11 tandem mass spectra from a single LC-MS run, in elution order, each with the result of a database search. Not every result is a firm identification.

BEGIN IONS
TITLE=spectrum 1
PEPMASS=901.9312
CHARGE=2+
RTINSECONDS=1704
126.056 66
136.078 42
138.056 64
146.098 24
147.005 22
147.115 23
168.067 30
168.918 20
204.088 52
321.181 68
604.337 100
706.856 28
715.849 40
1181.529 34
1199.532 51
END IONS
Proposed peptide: DSGIHSGANTC(cam)VPSVSSK
Confidence in the match: possible, 60%
Other contenders: another sequence or form [possible, 40%]
Observed mass: 1801.848 Da
Annotation:
147.115,y1
321.181,y3
604.337,y6
715.849,y14^2
1199.532,b12

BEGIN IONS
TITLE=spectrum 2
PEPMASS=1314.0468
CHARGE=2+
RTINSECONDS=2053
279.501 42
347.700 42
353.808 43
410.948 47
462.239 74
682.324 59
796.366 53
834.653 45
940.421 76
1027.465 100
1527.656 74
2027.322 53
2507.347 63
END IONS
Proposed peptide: GGSGFGGESGGSYGGGEEASGSGGGYGGGSGK
Confidence in the match: possible, 60%
Other contenders: another sequence or form [possible, 40%]
Observed mass: 2626.079 Da
Annotation:
462.239,y6
682.324,y8
796.366,y10
940.421,y12
1027.465,y13
1527.656,y19

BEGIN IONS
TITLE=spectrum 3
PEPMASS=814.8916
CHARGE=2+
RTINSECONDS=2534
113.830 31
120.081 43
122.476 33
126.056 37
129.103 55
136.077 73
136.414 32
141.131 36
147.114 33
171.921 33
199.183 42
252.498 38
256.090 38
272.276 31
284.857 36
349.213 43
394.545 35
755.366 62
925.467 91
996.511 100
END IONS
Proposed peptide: QGSSC(cam)IAGIYNETTK
Confidence in the match: probable, 90%
From protein: Desmoplakin (DSP, P15924)
Observed mass: 1627.769 Da
Annotation:
147.114,y1
349.213,y3
755.366,y6
925.467,y8
996.511,y9
129.103,y1-H2O
136.077,imm(Y)

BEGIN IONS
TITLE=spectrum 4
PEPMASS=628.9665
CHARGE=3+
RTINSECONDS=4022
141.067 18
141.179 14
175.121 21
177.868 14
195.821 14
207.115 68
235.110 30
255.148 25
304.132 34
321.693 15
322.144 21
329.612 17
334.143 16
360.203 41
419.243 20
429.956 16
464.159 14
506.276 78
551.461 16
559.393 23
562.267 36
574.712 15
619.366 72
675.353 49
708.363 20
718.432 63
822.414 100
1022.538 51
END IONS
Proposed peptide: SSSENMSEESVVLSFPR
Confidence in the match: probable, 90%
From protein: Serpin B12 (SERPINB12, Q96P63)
Observed mass: 1883.878 Da
Annotation:
175.121,y1
419.243,y3
506.276,y4
619.366,y5
718.432,y6
255.148,y2-NH3

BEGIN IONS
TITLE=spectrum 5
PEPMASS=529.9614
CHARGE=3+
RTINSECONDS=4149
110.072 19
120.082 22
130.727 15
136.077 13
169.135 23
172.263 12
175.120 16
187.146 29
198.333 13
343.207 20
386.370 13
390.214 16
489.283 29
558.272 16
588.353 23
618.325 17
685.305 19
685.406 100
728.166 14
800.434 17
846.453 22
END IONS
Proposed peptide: QAATGFIVDPVSNLR
Confidence in the match: probable, 90%
From protein: Desmoplakin (DSP, P15924)
Observed mass: 1586.862 Da
Annotation:
175.120,y1
489.283,y4
588.353,y5
685.406,y6
343.207,y6^2
800.434,y7
558.272,b6-H2O
120.082,imm(F)

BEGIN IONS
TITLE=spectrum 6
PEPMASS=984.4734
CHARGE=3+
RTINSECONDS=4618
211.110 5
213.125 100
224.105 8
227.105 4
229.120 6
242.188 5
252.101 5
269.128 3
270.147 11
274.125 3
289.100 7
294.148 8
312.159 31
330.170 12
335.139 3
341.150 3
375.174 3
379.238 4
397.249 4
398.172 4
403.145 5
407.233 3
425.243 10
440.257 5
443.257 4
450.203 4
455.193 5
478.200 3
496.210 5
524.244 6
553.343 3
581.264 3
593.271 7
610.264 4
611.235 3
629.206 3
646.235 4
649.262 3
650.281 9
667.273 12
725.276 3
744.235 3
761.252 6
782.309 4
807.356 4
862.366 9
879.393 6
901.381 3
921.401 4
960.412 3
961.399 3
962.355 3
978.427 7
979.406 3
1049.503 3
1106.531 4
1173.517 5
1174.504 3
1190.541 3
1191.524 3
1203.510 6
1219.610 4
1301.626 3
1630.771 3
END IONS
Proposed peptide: EVTIC(cam)QNNEDFAVLKPVDPDGPENGPP
Confidence in the match: probable, 90%
From protein: Desmocollin-1 (DSC1, Q08554)
Observed mass: 2950.398 Da
Annotation:
213.125,y2
270.147,y3
879.393,y9
1190.541,y12
229.120,b2
330.170,b3
443.257,b4
1203.510,b10
496.210,y5-NH3
650.281,y7-NH3
862.366,y9-NH3
1173.517,y12-NH3
211.110,b2-H2O
312.159,b3-H2O
425.243,b4-H2O
227.105,int PE
242.188,int LK
269.128,int NGP
274.125,int IC(cam)
289.100,int C(cam)Q
341.150,int PEN
375.174,int TIC(cam)
398.172,int GPEN
403.145,int C(cam)QN
440.257,int KPVD
524.244,int PVDPD
581.264,int PVDPDG

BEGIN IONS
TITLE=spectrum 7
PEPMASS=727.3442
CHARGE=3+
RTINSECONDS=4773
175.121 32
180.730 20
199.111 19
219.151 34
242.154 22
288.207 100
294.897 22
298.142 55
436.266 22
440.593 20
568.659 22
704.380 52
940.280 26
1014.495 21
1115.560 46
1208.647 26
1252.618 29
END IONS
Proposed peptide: LQC(cam)YSFEHTYFGPFDLR
Confidence in the match: probable, 90%
From protein: Ly6/PLAUR domain-containing protein 5 (LYPD5, Q6UWN5)
Observed mass: 2179.011 Da
Annotation:
175.121,y1
288.207,y2
704.380,y6
1014.495,y8
1115.560,y9
1252.618,y10
242.154,b2

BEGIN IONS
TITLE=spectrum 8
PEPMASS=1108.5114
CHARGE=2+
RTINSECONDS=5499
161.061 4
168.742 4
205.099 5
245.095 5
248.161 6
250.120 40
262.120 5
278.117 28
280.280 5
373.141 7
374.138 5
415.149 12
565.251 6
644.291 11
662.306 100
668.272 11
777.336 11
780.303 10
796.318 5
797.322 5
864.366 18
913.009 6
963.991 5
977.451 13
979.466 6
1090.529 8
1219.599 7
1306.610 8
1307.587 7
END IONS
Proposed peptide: (cam)-GYFNEELSEILSDPSDDTK
Confidence in the match: likely, 70%
Other contenders: another sequence or form [unlikely, 30%]
Observed mass: 2215.008 Da
Annotation:
248.161,y2
565.251,y5
662.306,y6
777.336,y7
864.366,y8
977.451,y9
1090.529,y10
1306.610,y12
278.117,b2
668.272,b5
797.322,b6
644.291,y6-H2O
250.120,a2
262.120,int FN
373.141,int NEE
415.149,int DPSD

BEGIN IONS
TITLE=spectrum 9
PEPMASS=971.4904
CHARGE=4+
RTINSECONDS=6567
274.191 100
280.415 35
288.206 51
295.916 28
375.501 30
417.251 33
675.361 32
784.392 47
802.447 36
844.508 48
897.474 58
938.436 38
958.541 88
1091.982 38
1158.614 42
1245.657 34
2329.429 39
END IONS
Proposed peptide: ILDVNDNIPYMEQSSYTIEIQEN(deam)TLNSNLLEIR
Confidence in the match: unlikely, 25%
Other contenders: ILDVNDNIPYMEQSSYTIEIQ(deam)ENTLNSNLLEIR [unlikely, 15%]; ILDVNDNIPYMEQSSYTIEIQENTLNSNLLEIR isolated at M+1 [unlikely, 10%]; ILDVNDNIPYMEQ(deam)SSYTIEIQENTLNSNLLEIR [unlikely, 5%]; another sequence or form [possible, 45%]
The extra dalton could be deamidation or an isotope peak.
Observed mass: 3881.932 Da
Annotation (first sequence):
288.206,y2
417.251,y3
958.541,y8
784.392,b7
897.474,b8

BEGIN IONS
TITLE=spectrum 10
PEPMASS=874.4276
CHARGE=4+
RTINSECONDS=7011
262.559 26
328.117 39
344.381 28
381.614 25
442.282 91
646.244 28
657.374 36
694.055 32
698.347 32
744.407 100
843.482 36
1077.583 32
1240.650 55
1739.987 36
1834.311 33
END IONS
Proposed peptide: DPDLSAVSALMEQIN(deam)SVSEHEYSFVSSQPLGR isolated at M+1
Confidence in the match: possible, 45%
Other contenders: DPDLSAVSALMEQINSVSEHEYSFVSSQPLGR isolated at M+2 [unlikely, 30%]; DPDLSAVSALMEQ(deam)INSVSEHEYSFVSSQPLGR isolated at M+1 [unlikely, 15%]
The extra dalton could be deamidation or an isotope peak.
From protein: Deoxyribonuclease-1-like 2 (DNASE1L2, Q92874)
Observed mass: 3493.681 Da (M+1 peak)
Annotation (first sequence):
442.282,y4
657.374,y6
744.407,y7
843.482,y8
1077.583,y10
1240.650,y11
328.117,b3
698.347,b7

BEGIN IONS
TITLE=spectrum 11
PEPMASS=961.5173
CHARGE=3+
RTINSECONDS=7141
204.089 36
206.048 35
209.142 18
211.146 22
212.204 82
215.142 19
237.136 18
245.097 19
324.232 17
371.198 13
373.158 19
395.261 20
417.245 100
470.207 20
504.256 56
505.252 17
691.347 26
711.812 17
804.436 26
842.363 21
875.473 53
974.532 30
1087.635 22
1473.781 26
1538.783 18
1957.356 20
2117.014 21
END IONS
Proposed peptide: HVPEEVLAVLEQEPIILPAWDPM(ox)GAL
Confidence in the match: probable, 90%
From protein: Bleomycin hydrolase (BLMH, Q13867)
Observed mass: 2881.530 Da
Annotation:
504.256,y5
1538.783,y14
237.136,b2
691.347,b6
804.436,b7
875.473,b8
974.532,b9
1087.635,b10
1473.781,b13
209.142,a2
324.232,int PII
371.198,int LEQ
373.158,int AWD
470.207,int PAWD

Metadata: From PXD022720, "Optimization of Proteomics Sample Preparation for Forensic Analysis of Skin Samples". The specimen is from Homo sapiens. The study optimizes protein extraction and tryptic digestion of pooled human epidermal skin for forensic proteomics. Conditions compare surfactants (RapiGest vs ProteaseMAX, at two concentrations), digestion time (3 vs 16 hours) and digestion temperature (37 vs 50 °C). Pooled skin (3 mg) lysed in RapiGest or ProteaseMAX in ammonium bicarbonate by sonication and heating; DTT reduction, iodoacetamide alkylation, trypsin digestion 3 or 16 h at 37 or 50 °C; analysed on a Q Exactive. Protease: trypsin. The data come from Q Exactive.